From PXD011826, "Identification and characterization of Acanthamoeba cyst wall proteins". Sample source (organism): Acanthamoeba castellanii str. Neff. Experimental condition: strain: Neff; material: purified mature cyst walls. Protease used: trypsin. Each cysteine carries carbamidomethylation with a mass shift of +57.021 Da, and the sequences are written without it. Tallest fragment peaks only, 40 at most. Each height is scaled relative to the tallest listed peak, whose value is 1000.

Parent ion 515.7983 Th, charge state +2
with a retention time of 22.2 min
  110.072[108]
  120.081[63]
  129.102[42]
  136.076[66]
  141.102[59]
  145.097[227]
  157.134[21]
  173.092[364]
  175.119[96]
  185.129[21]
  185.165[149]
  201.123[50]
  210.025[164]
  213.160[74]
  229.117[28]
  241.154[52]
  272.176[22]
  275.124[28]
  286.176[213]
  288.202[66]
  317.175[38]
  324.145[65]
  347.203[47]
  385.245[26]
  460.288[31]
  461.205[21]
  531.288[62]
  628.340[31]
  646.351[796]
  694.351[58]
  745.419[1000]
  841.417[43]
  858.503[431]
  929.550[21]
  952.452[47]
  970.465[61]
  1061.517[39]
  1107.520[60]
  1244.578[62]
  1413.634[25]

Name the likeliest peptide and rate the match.
TAIVEGLATR
Posterior probability: 99%
Alternatives: n/a

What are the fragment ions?
y1 (175.119) | y3 (347.203) | y4 (460.288) | y6 (646.351) | y7 (745.419) | y8 (858.503) | b2 (173.092) | b3 (286.176) | b4 (385.245) | y6-H2O (628.340) | a2 (145.097) | internal AI-CO (157.134) | internal AI (185.129) | internal IV-CO (185.165) | internal VE-CO (201.123) | internal IV (213.160) | internal VE (229.117)

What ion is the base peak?
The peak at m/z 745.419 is the ion y7, which here means the last 7 residues (VEGLATR), charge 1+.